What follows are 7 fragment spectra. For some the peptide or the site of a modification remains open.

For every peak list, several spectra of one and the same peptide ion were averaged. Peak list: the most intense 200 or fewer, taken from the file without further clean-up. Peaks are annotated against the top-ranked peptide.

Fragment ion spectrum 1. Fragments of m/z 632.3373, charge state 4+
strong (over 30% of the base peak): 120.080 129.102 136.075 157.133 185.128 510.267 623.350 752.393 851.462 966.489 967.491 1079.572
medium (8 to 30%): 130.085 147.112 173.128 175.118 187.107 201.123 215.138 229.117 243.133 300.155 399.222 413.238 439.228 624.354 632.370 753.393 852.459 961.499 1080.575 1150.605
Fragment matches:
mz,ion
136.075,imm Y
157.133,int. LA-28
175.118,y1
185.128,int. LA
201.123,int. LD-28
215.138,int. EL-28
229.117,int. LD
243.133,int. EL
300.155,int. ALD
399.222,int. ALDV
413.238,int. LALD
439.228,y3
510.267,y4
623.350,y5
624.354,y5 isotope
752.393,y6
753.393,y6 isotope
851.462,y7
852.459,y7 isotope
966.489,y8
967.491,y8 isotope
1079.572,y9
1080.575,y9 isotope
1150.605,y10
Candidates:
* KEYQELMNVKLALDVEIATYR 0.90
Stretches of unproven order: K1-L11, T19-Y20

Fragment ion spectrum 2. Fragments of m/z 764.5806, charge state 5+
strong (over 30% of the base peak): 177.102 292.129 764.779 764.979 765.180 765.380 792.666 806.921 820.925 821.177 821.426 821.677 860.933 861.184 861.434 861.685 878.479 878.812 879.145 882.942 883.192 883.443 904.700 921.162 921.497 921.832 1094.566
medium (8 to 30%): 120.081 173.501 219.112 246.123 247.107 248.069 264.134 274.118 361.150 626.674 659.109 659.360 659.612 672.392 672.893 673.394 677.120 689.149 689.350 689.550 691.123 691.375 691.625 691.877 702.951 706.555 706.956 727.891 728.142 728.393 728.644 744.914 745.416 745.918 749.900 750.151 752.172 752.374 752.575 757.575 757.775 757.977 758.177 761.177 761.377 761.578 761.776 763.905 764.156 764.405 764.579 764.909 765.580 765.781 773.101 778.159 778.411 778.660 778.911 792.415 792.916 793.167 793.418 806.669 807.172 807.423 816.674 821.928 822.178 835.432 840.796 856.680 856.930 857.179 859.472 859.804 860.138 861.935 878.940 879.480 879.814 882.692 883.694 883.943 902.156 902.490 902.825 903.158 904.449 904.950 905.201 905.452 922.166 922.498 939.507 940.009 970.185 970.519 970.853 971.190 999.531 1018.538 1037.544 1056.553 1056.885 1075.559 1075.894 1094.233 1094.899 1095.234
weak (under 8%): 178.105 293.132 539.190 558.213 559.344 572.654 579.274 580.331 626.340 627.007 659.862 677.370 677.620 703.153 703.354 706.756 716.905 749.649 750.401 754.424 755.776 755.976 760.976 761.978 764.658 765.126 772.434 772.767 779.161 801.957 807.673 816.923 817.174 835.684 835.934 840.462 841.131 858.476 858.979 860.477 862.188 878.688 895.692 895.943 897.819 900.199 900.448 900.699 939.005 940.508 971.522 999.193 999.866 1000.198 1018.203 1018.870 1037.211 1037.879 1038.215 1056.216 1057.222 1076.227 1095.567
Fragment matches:
mz,ion
120.081,imm F
539.190,b5
672.893,y14(2+)
673.394,y14(2+) isotope
744.914,y16(2+)
745.416,y16(2+) isotope
745.918,y16(2+) 2nd isotope
760.976,precursor-18(5+)
761.177,precursor-17(5+)
761.377,precursor-17(5+) isotope
761.578,precursor-17(5+) 2nd isotope
761.776,precursor-17(5+) 3rd isotope
764.579,precursor(5+)
772.434,y24(3+)
772.767,y24(3+) isotope
773.101,y24(3+) 2nd isotope
840.462,y26(3+)
840.796,y26(3+) isotope
841.131,y26(3+) 2nd isotope
859.472,y27(3+)
859.804,y27(3+) isotope
860.138,y27(3+) 2nd isotope
860.477,y27(3+) 3rd isotope
878.479,y28(3+)
878.812,y28(3+) isotope
879.145,y28(3+) 2nd isotope
879.480,y28(3+) 3rd isotope
921.162,y30(3+)
921.497,y30(3+) isotope
921.832,y30(3+) 2nd isotope
922.166,y30(3+) 3rd isotope
1018.203,y33(3+)
1018.538,y33(3+) isotope
1018.870,y33(3+) 2nd isotope
1037.211,y34(3+)
1037.544,y34(3+) isotope
1037.879,y34(3+) 2nd isotope
1038.215,y34(3+) 3rd isotope
1056.216,y35(3+)
1056.553,y35(3+) isotope
1056.885,y35(3+) 2nd isotope
1057.222,y35(3+) 3rd isotope
1094.233,y37(3+)
1094.566,y37(3+) isotope
1094.899,y37(3+) 2nd isotope
1095.234,y37(3+) 3rd isotope
Candidates:
* FSSC[+57.0215]GGGGGSFGAGGGFGSRSLVNLGGSKSISISVARGGGRG 0.60

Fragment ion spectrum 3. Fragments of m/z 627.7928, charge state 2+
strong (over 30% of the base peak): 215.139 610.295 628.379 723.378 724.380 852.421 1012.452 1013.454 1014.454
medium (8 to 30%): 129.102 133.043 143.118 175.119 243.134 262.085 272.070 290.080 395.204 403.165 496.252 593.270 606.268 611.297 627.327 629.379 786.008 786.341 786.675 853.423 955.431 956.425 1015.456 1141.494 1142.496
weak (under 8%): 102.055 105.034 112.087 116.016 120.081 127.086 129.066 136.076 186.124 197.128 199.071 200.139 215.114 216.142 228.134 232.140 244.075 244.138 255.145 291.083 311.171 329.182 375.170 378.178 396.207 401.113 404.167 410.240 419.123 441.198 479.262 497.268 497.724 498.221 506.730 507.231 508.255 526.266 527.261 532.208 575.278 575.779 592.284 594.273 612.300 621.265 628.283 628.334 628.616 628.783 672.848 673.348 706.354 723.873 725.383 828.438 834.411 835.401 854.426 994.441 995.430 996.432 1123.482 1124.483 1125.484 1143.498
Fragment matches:
mz,ion
102.055,imm E
112.087,imm R-17
133.043,imm C(cam)
136.076,imm Y
200.139,int. IN-28
215.114,y2-17
215.139,a2
216.142,a2 isotope
228.134,int. IN
232.140,y2
243.134,b2
244.138,b2 isotope
262.085,int. EC[+57.0215]-28
272.070,int. EC[+57.0215]-18
290.080,int. EC[+57.0215]
291.083,int. EC[+57.0215] isotope
311.171,int. INT-18
329.182,int. INT
375.170,a3
378.178,y3-17
395.204,y3
396.207,y3 isotope
401.113,int. EC[+57.0215]E-18
403.165,b3
404.167,b3 isotope
419.123,int. EC[+57.0215]E
496.252,y4
497.724,y8-18(2+)
498.221,y8-18(2+) isotope
506.730,y8(2+)
507.231,y8(2+) isotope
532.208,b4
592.284,y5-18
593.270,y5-17
594.273,y5-17 isotope
610.295,y5
611.297,y5 isotope
612.300,y5 2nd isotope
706.354,y6-17
723.378,y6
724.380,y6 isotope
725.383,y6 2nd isotope
834.411,y7-18
835.401,y7-17
852.421,y7
853.423,y7 isotope
854.426,y7 2nd isotope
994.441,y8-18
995.430,y8-17
996.432,y8-17 isotope
1012.452,y8
1013.454,y8 isotope
1014.454,y8 2nd isotope
1015.456,y8 3rd isotope
1123.482,y9-18
1124.483,y9-18 isotope
1125.484,y9-18 2nd isotope
1141.494,y9
1142.496,y9 isotope
1143.498,y9 2nd isotope
Candidates:
* LEC[+57.0215]EINTYRG 0.99
Stretches of unproven order: R9-G10

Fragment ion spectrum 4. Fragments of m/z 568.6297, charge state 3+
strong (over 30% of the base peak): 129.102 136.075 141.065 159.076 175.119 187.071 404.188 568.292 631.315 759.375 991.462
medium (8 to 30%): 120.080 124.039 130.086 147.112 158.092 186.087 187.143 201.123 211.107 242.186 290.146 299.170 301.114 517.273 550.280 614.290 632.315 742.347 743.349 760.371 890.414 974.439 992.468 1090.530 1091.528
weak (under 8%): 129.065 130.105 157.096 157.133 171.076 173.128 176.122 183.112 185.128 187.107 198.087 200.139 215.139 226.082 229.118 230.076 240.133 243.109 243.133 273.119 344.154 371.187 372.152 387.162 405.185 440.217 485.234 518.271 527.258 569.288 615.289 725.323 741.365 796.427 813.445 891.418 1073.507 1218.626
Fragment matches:
mz,ion
129.102,int. VG-28
130.105,int. VG-28 isotope
157.096,int. VG
158.092,y1-17
173.128,int. VT-28
175.119,y1
176.122,y1 isotope
183.112,int. VT-18
201.123,int. VT
230.076,int. ND
242.186,a3
243.109,int. QN
273.119,y2-17
290.146,y2
371.187,y6-18(2+)
387.162,y3-17
404.188,y3
405.185,y3 isotope
517.273,y4
518.271,y4 isotope
614.290,y5-17
615.289,y5-17 isotope
631.315,y5
632.315,y5 isotope
741.365,y6-18
742.347,y6-17
743.349,y6-17 isotope
759.375,y6
760.371,y6 isotope
890.414,y7
891.418,y7 isotope
974.439,y8-17
991.462,y8
992.468,y8 isotope
1073.507,y9-17
1090.530,y9
1091.528,y9 isotope
1218.626,y10
Candidates:
* LVGSEKVTMQNLNDR 0.99
Stretches of unproven order: L1-E5

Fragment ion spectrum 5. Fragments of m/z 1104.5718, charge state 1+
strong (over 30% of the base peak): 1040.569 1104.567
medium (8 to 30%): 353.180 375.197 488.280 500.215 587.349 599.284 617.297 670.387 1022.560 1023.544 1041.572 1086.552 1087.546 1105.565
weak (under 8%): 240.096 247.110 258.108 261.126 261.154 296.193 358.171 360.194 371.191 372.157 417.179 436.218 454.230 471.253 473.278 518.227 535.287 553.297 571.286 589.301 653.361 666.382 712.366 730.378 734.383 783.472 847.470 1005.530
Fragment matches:
mz,ion
247.110,int. M[+15.9949]V
258.108,b2
261.126,int. IM[+15.9949]
261.154,y2
360.194,int. IM[+15.9949]V
371.191,b3
375.197,y3
454.230,b4-64
471.253,y4-17
473.278,int. IM[+15.9949]VL
488.280,y4
500.215,b4-18
518.227,b4
553.297,b5-64
587.349,y5
589.301,a5
599.284,b5-18
617.297,b5
666.382,b6-64
670.387,y6-64
712.366,b6-18
730.378,b6
734.383,y6
783.472,y7-64
847.470,y7
1040.569,precursor-64
1041.572,precursor-64 isotope
1086.552,precursor-18
1087.546,precursor-18 isotope
1104.567,precursor
1105.565,precursor isotope
Candidates:
* EQIM[+15.9949]VLNNK 0.99
Stretches of unproven order: E1-Q2, N8-K9

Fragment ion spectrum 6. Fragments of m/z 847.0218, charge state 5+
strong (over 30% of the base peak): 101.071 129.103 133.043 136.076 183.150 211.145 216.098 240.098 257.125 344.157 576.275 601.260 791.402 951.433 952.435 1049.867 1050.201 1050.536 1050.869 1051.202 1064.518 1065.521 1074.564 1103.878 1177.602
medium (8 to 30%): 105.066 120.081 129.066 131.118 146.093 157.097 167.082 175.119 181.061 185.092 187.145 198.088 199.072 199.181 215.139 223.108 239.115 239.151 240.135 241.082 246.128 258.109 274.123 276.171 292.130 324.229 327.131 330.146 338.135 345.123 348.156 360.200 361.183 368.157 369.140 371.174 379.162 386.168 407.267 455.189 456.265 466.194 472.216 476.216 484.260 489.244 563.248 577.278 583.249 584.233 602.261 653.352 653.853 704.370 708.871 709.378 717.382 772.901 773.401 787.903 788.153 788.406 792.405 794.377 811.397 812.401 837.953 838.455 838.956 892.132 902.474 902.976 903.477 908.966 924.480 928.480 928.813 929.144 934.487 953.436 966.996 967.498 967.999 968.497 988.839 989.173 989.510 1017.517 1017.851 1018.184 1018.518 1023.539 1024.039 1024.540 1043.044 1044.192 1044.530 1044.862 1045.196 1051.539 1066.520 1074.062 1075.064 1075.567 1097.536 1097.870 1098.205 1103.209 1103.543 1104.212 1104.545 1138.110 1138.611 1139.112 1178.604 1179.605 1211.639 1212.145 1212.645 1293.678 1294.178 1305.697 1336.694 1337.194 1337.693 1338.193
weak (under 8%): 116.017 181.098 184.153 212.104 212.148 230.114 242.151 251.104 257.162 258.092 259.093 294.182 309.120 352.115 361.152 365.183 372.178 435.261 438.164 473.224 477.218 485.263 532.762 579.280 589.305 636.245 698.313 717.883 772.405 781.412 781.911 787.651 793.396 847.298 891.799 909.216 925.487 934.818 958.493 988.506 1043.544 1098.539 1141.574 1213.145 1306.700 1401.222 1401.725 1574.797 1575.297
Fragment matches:
mz,ion
101.071,imm Q
120.081,imm F
133.043,imm C(cam)
136.076,imm Y
157.097,int. PS-28
167.082,int. PS-18
175.119,y1
183.150,int. PL-28
184.153,int. PL-28 isotope
185.092,int. PS
187.145,int. TI-28
198.088,b2-18
199.072,b2-17
211.145,int. PL
212.148,int. PL isotope
215.139,int. TI
216.098,b2
223.108,int. SY-28
230.114,int. QE-28
240.098,int. QE-18
241.082,int. EE-18
242.151,int. LQ
246.128,int. LC[+57.0215]-28
251.104,int. SY
257.125,int. QQ
257.162,int. QK
258.092,int. C[+57.0215]P
258.109,int. QE
259.093,int. EE
274.123,int. LC[+57.0215]
276.171,int. FK
292.130,int. YQ
324.229,int. PLL
327.131,b3-17
330.146,int. PSY-18
344.157,b3
345.123,int. C[+57.0215]PS
348.156,int. PSY
360.200,y3
361.152,int. LC[+57.0215]S
368.157,int. QQE-18
371.174,int. LC[+57.0215]P
372.178,int. IEE
379.162,int. SYQ
386.168,int. QQE
455.189,b4-17
466.194,int. SYQS
472.216,b4
473.224,int. TIEE
476.216,y8(2+)
484.260,int. PLLC[+57.0215]
485.263,int. IEEL
489.244,y4
532.762,y9(2+)
563.248,int. PSYQS
576.275,y5
577.278,y5 isotope
583.249,b5-18
584.233,b5-17
589.305,y10(2+)
601.260,b5
602.261,b5 isotope
653.352,y11(2+)
653.853,y11(2+) isotope
698.313,b6
704.370,y6
708.871,y12-17(2+)
709.378,y12-17(2+) isotope
717.382,y12(2+)
717.883,y12(2+) isotope
772.405,y13-18(2+)
772.901,y13-17(2+)
773.401,y13-17(2+) isotope
781.412,y13(2+)
781.911,y13(2+) isotope
791.402,y7
792.405,y7 isotope
793.396,y7 2nd isotope
794.377,b7-17
811.397,b7
812.401,b7 isotope
837.953,y14(2+)
838.455,y14(2+) isotope
838.956,y14(2+) 2nd isotope
902.474,y15(2+)
902.976,y15(2+) isotope
903.477,y15(2+) 2nd isotope
924.480,b8
925.487,b8 isotope
951.433,y8
952.435,y8 isotope
953.436,y8 2nd isotope
966.996,y16(2+)
967.498,y16(2+) isotope
967.999,y16(2+) 2nd isotope
968.497,y16(2+) 3rd isotope
988.506,y24(3+)
988.839,y24(3+) isotope
989.173,y24(3+) 2nd isotope
989.510,y24(3+) 3rd isotope
1017.517,y25(3+)
1017.851,y25(3+) isotope
1018.184,y25(3+) 2nd isotope
1018.518,y25(3+) 3rd isotope
1023.539,y17(2+)
1024.039,y17(2+) isotope
1024.540,y17(2+) 2nd isotope
1049.867,y26(3+)
1050.201,y26(3+) isotope
1050.536,y26(3+) 2nd isotope
1050.869,y26(3+) 3rd isotope
1064.518,y9
1065.521,y9 isotope
1066.520,y9 2nd isotope
1074.062,y18(2+)
1074.564,y18(2+) isotope
1075.064,y18(2+) 2nd isotope
1075.567,y18(2+) 3rd isotope
1103.209,y27(3+)
1103.543,y27(3+) isotope
1103.878,y27(3+) 2nd isotope
1104.212,y27(3+) 3rd isotope
1138.110,y19(2+)
1138.611,y19(2+) isotope
1139.112,y19(2+) 2nd isotope
1177.602,y10
1178.604,y10 isotope
1179.605,y10 2nd isotope
1211.639,y20(2+)
1212.145,y20(2+) isotope
1212.645,y20(2+) 2nd isotope
1213.145,y20(2+) 3rd isotope
1305.697,y11
1306.700,y11 isotope
1336.694,y22(2+)
1337.194,y22(2+) isotope
1337.693,y22(2+) 2nd isotope
1338.193,y22(2+) 3rd isotope
Candidates:
* SQQQEPLLC[+57.0215]PSYQSYFKTIEELQQKILC[+57.0215]SKSENAR 0.99
Stretches of unproven order: S1-Q2, Y12-Q13, S14-Y15, N33-A34

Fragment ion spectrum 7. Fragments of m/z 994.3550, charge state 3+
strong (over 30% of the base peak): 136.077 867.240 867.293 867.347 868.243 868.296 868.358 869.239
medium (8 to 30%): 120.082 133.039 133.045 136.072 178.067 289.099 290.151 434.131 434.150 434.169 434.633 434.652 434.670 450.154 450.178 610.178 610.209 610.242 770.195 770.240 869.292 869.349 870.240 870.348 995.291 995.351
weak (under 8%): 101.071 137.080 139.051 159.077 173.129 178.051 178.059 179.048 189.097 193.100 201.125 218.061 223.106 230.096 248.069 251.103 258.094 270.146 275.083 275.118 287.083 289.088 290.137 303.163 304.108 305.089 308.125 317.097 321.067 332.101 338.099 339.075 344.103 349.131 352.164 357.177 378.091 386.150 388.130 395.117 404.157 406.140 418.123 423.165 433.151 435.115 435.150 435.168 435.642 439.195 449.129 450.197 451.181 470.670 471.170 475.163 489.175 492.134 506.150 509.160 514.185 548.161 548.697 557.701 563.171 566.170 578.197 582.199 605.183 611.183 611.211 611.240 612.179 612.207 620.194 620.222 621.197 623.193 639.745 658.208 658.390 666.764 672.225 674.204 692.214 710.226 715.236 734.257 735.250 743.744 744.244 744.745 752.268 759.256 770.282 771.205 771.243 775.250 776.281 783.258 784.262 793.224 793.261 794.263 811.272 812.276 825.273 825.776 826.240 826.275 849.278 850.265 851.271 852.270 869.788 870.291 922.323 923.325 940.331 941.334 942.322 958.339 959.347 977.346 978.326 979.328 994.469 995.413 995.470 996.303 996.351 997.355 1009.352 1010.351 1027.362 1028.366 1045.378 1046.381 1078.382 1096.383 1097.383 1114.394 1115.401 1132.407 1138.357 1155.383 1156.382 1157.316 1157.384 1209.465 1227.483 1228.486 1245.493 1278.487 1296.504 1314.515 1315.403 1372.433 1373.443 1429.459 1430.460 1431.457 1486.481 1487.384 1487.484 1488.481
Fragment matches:
mz,ion
101.071,imm Q
120.082,imm F
133.045,imm C(cam)
136.077,imm Y
137.080,imm Y isotope
159.077,b2
173.129,int. SL-28
201.125,int. SL
218.061,int. C[+57.0215]G
223.106,int. SY-28
230.096,int. PC[+57.0215]-28
248.069,int. SC[+57.0215]
251.103,int. SY
258.094,int. PC[+57.0215]
275.083,int. GGC[+57.0215]
287.083,int. GSC[+57.0215]-18
289.099,int. C[+57.0215]Q
305.089,int. GSC[+57.0215]
308.125,int. SYG
321.067,int. C[+57.0215]C[+57.0215]
332.101,int. GGGC[+57.0215]
378.091,int. C[+57.0215]C[+57.0215]G
386.150,int. C[+57.0215]QP
388.130,b4-18
406.140,b4
418.123,int. PC[+57.0215]C[+57.0215]
433.151,y3-17
434.150,y6(2+)
434.652,y6(2+) isotope
435.115,int. GGC[+57.0215]C[+57.0215]
435.150,y6(2+) 2nd isotope
449.129,int. C[+57.0215]C[+57.0215]Q
450.178,y3
451.181,y3 isotope
489.175,y7-18(2+)
506.150,int. GC[+57.0215]C[+57.0215]Q
548.161,b5-18
566.170,b5
578.197,y8(2+)
605.183,b6-18
610.209,y4
611.211,y4 isotope
612.207,y4 2nd isotope
623.193,b6
658.208,y9(2+)
692.214,b7-18
710.226,b7
715.236,y11(2+)
734.257,int. PC[+57.0215]C[+57.0215]C[+57.0215]R
735.250,int. PC[+57.0215]C[+57.0215]C[+57.0215]R isotope
743.744,y12(2+)
744.244,y12(2+) isotope
744.745,y12(2+) 2nd isotope
770.240,y5
771.243,y5 isotope
793.261,b8-18
794.263,b8-18 isotope
811.272,b8
812.276,b8 isotope
825.273,y13(2+)
825.776,y13(2+) isotope
826.275,y13(2+) 2nd isotope
849.278,y6-18
850.265,y6-17
851.271,y6-17 isotope
852.270,y6-17 2nd isotope
867.293,y6
868.296,y6 isotope
869.292,y6 2nd isotope
940.331,b9-18
941.334,b9-18 isotope
942.322,b9-18 2nd isotope
958.339,b9
959.347,b9 isotope
977.346,y7-18
978.326,y7-17
979.328,y7-17 isotope
1027.362,b10-18
1028.366,b10-18 isotope
1045.378,b10
1046.381,b10 isotope
1114.394,b11-18
1115.401,b11-18 isotope
1132.407,b11
1138.357,y8-17
1155.383,y8
1156.382,y8 isotope
1157.384,y8 2nd isotope
1227.483,b12-18
1228.486,b12-18 isotope
1245.493,b12
1314.515,b13-18
1315.403,y9
1372.433,y10
1373.443,y10 isotope
1429.459,y11
1430.460,y11 isotope
1431.457,y11 2nd isotope
1486.481,y12
1487.484,y12 isotope
1488.481,y12 2nd isotope
Candidates:
* TGSC[+57.0215]C[+57.0215]GSTFSSLSYGGGC[+57.0215]C[+57.0215]QPC[+57.0215]C[+57.0215]C[+57.0215]RD 0.99
Stretches of unproven order: T1-G2, S3-C4, C19-Q20, C24-D26

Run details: Sample source (organism): Homo sapiens. The data were collected using HCD fragmentation.